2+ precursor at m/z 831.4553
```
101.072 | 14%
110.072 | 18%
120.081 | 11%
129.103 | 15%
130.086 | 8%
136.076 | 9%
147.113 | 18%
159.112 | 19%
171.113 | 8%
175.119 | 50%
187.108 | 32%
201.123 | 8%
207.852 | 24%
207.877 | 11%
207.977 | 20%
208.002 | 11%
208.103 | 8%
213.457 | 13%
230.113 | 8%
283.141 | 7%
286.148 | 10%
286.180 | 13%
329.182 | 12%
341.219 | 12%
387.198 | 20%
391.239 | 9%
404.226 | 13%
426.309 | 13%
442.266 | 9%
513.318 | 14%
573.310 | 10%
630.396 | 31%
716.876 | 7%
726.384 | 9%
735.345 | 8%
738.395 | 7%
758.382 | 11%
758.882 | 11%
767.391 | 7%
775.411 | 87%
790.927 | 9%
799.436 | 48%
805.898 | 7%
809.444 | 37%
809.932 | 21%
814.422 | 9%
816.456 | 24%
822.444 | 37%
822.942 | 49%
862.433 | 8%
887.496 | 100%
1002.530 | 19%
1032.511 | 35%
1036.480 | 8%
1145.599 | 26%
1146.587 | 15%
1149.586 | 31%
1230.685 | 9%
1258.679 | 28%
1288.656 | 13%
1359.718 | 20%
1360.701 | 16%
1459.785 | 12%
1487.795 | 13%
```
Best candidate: SVVARFDAGELITQR 0.99
Calculated mass: 1660.8897 Da | Error: +3.8 ppm | Bonds covered: 11 of 14 | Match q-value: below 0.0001 | Observed mass: 1660.896 Da
Interpreted peaks:
```
101.072 | 14% immonium Q
110.072 | 18% none
120.081 | 11% immonium F
129.103 | 15% none
130.086 | 8% none
136.076 | 9% none
147.113 | 18% none
159.112 | 19% a2
171.113 | 8% internal VA
175.119 | 50% y1
187.108 | 32% b2
201.123 | 8% none
207.852 | 24% none
207.877 | 11% none
207.977 | 20% none
208.002 | 11% none
208.103 | 8% none
213.457 | 13% none
230.113 | 8% internal TQ
283.141 | 7% none
286.148 | 10% y2-17
286.180 | 13% b3
329.182 | 12% none
341.219 | 12% none
387.198 | 20% y3-17
391.239 | 9% none
404.226 | 13% y3
426.309 | 13% none
442.266 | 9% none
513.318 | 14% b5
573.310 | 10% b11^2+
630.396 | 31% y5
716.876 | 7% none
726.384 | 9% none
735.345 | 8% none
738.395 | 7% y13^2+
758.382 | 11% b7-17
758.882 | 11% none
767.391 | 7% none
775.411 | 87% b7
790.927 | 9% none
799.436 | 48% y7-17
805.898 | 7% none
809.444 | 37% none
809.932 | 21% none
814.422 | 9% none
816.456 | 24% y7
822.444 | 37% parent-18^2+
822.942 | 49% parent-17^2+
862.433 | 8% none
887.496 | 100% y8
1002.530 | 19% y9
1032.511 | 35% b10
1036.480 | 8% none
1145.599 | 26% b11
1146.587 | 15% none
1149.586 | 31% y10
1230.685 | 9% a12
1258.679 | 28% b12
1288.656 | 13% y11-17
1359.718 | 20% b13
1360.701 | 16% none
1459.785 | 12% a14
1487.795 | 13% b14
```

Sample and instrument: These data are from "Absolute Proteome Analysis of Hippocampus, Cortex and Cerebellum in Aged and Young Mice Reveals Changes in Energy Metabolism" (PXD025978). The sample was prepared from Mus musculus. enzyme=trypsin. Measured on Q Exactive HF (HCD).